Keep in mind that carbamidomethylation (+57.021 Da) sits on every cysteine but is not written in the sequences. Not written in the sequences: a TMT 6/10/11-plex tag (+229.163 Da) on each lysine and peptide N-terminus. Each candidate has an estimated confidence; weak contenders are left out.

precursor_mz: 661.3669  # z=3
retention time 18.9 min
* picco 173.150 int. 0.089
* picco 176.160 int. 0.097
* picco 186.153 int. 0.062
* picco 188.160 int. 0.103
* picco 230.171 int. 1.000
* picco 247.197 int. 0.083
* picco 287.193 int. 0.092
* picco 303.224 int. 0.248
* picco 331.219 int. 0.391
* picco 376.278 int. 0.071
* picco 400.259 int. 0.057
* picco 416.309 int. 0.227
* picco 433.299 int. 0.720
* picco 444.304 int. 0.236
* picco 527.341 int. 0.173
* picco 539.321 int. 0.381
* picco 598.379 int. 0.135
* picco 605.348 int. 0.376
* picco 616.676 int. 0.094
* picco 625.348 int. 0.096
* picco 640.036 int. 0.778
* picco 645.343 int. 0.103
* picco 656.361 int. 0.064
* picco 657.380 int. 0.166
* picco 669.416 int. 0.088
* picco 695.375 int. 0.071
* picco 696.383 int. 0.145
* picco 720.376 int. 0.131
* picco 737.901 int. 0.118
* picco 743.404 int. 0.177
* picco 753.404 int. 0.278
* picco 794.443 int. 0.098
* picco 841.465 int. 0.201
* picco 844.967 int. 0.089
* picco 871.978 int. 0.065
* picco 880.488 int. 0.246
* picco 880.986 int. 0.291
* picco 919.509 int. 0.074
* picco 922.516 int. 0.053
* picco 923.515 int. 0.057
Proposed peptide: TLM[Oxidation]AAGDKDGDGK (high)
Calculated monoisotopic mass: 1981.0759 Da | Precursor mass error: +1.5 ppm | Explained intensity: 69% | Backbone bonds with an ion: 9 of 12 | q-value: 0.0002 | From protein: Parvalbumin alpha (Pvalb, P02625) | Protein positions: 85-97 | Taxon: Rattus norvegicus | Residues whose order the peaks leave open: G6-D7, G10-D11
Annotated peaks:
* picco 173.150 int. 0.089 ?
* picco 176.160 int. 0.097 ?
* picco 186.153 int. 0.062 ?
* picco 188.160 int. 0.103 ?
* picco 230.171 int. 1.000 tag ion
* picco 247.197 int. 0.083 ?
* picco 287.193 int. 0.092 ?
* picco 303.224 int. 0.248 a1
* picco 331.219 int. 0.391 b1
* picco 376.278 int. 0.071 y1
* picco 400.259 int. 0.057 ?
* picco 416.309 int. 0.227 a2
* picco 433.299 int. 0.720 y2
* picco 444.304 int. 0.236 b2
* picco 527.341 int. 0.173 b3-CH4SO
* picco 539.321 int. 0.381 y6++
* picco 598.379 int. 0.135 b4-CH4SO
* picco 605.348 int. 0.376 y4
* picco 616.676 int. 0.094 ?
* picco 625.348 int. 0.096 y8++
* picco 640.036 int. 0.778 p-CH4SO+++
* picco 645.343 int. 0.103 GDKD internal
* picco 656.361 int. 0.064 ?
* picco 657.380 int. 0.166 ?
* picco 669.416 int. 0.088 b5-CH4SO
* picco 695.375 int. 0.071 ?
* picco 696.383 int. 0.145 y10++
* picco 720.376 int. 0.131 y5
* picco 737.901 int. 0.118 ?
* picco 743.404 int. 0.177 ?
* picco 753.404 int. 0.278 ?
* picco 794.443 int. 0.098 ?
* picco 841.465 int. 0.201 b7-CH4SO
* picco 844.967 int. 0.089 ?
* picco 871.978 int. 0.065 ?
* picco 880.488 int. 0.246 ?
* picco 880.986 int. 0.291 ?
* picco 919.509 int. 0.074 ?
* picco 922.516 int. 0.053 ?
* picco 923.515 int. 0.057 ?

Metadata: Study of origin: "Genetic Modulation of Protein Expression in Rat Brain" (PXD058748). The sample was obtained from Rattus norvegicus. Conditions of this sample: material: whole brain. Protease: trypsin. These are HCD spectra acquired on Orbitrap Fusion.